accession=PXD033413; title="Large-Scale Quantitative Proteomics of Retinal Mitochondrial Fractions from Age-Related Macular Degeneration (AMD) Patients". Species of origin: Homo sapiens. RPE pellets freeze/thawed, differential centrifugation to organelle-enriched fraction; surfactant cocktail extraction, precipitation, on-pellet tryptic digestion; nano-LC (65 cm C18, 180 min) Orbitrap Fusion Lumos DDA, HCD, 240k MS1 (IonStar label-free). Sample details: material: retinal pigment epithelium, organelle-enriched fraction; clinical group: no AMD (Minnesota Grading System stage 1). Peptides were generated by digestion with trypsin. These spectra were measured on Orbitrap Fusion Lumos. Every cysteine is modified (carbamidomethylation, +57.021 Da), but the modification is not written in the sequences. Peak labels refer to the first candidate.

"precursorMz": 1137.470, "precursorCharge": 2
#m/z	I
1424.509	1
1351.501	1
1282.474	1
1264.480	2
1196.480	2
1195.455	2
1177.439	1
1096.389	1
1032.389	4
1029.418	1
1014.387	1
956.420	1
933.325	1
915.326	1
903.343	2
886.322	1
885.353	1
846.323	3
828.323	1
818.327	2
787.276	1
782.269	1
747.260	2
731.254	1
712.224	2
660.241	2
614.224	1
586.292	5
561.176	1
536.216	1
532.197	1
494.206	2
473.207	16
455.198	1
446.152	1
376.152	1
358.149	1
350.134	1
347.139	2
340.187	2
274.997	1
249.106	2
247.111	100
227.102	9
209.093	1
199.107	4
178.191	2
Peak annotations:
* 247.11 = y2 +PM
* 376.15 = y3 +E
* 473.21 = y4 +P
* 586.29 = y5 +L
* 532.20 = b5
* 660.24 = b6 +Q
* 846.32 = b7 +W
* 903.34 = b8 +G
* 1032.39 = b9 +E
* 1195.46 = b10 +Y
* 1282.47 = b11 +S
* 358.15 = y3-18
* 455.20 = y4-18
* 828.32 = b7-18
* 885.35 = b8-18
* 886.32 = b8-17
* 1014.39 = b9-18
* 1177.44 = b10-18
* 1264.48 = b11-18
* 1424.51 = b12-18
* 818.33 = a7
* 199.11 = int(PE-28)
* 209.09 = int(PE-18)
* 227.10 = int(PE)
* 340.19 = int(LPE)
* 347.14 = int(SCV)
* 350.13 = int(GEY)
* 446.15 = int(SDDQ)
* 494.21 = int(SCVF)
* 536.22 = int(WGEY)
Shortlist:
1) VDSDDQWGEYSCVFLPEPM	99%
Mods: only the fixed ones
Calculated monoisotopic mass: 2272.9293 Da
Cleavages seen: 11 of 18
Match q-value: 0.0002
Protein: Basigin (BSG, P35613)
Protein positions: 192-210
Cleavage: one end was not made by the enzyme